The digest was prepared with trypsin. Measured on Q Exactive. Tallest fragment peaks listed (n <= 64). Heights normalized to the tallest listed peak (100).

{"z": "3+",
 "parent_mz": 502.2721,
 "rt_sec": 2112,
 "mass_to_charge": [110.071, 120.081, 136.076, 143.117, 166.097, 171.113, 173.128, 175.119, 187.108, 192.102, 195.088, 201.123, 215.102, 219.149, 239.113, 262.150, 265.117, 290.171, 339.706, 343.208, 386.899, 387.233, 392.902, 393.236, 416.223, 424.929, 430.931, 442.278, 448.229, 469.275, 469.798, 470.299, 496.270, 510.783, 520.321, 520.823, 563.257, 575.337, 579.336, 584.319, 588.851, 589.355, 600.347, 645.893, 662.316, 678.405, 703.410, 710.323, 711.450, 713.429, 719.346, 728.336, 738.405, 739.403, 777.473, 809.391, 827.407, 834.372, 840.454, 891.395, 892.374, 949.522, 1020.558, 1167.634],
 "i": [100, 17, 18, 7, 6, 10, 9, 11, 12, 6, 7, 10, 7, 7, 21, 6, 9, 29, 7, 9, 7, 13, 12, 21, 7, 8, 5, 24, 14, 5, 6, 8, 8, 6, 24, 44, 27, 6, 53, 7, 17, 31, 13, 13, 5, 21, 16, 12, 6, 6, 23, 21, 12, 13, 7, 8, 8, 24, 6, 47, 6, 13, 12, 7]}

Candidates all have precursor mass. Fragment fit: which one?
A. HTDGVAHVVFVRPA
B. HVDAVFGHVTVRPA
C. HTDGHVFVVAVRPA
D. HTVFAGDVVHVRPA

D, peptide HTVFAGDVVHVRPA. Matched b and y ions per candidate: 5 for A, 3 for B, 5 for C and 16 for D.

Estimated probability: 99%
Ions assigned: y2 at 187.108 | y3 at 343.208 | y4 at 442.278 | y5 at 579.336 | y5++ at 290.171 | y6 at 678.405 | y6++ at 339.706 | y7 at 777.473 | y9 at 949.522 | y10 at 1020.558 | y10++ at 510.783 | y11 at 1167.634 | y11++ at 584.319 | b2 at 239.113 | b7 at 728.336 | b8 at 827.407 | b7-H2O at 710.323 | b8-H2O at 809.391 | p-H2O+++ at 496.270 | internal-TV-CO at 173.128 | internal-TV at 201.123 | internal-DV at 215.102 | internal-HVR at 393.236 | imm(H) at 110.071 | imm(F) at 120.081
Probable co-eluting peptide: LGDGVDWSR, charge 2, m/z 502.74; its peaks: b2 at 171.113 | y1 at 175.119 | y2 at 262.150 | y3 at 448.229 | y4 at 563.257 | y6 at 719.346 | y7 at 834.372 | y8 at 891.395